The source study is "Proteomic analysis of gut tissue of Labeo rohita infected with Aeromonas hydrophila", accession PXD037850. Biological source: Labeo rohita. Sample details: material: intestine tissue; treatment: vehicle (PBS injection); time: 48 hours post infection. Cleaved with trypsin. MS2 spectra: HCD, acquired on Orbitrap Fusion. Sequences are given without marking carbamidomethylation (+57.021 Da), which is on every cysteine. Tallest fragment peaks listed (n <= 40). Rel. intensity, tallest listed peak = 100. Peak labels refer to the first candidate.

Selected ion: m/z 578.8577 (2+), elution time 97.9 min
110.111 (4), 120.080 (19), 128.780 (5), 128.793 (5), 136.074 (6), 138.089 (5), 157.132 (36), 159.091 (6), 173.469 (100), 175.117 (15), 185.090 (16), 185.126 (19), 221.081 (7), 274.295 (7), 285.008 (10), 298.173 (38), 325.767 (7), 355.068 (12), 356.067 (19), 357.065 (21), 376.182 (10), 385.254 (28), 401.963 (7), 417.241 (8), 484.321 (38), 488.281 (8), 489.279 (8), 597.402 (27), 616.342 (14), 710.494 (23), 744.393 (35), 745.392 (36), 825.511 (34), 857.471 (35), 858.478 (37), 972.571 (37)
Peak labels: 120.08 -> immonium F, 157.13 -> a2, 175.12 -> y1, 185.13 -> b2, 376.18 -> internal-LFD, 385.25 -> y3, 484.32 -> y4, 597.40 -> y5, 710.49 -> y6, 825.51 -> y7, 972.57 -> y8
Interpretation: ALFDLLVPLR [99%]
Modified residues: none
Formula: C56H93N13O13
Calculated monoisotopic mass: 1155.7016 Da
Cleavages seen: 7 of 9
Neutral mass: 1155.701 Da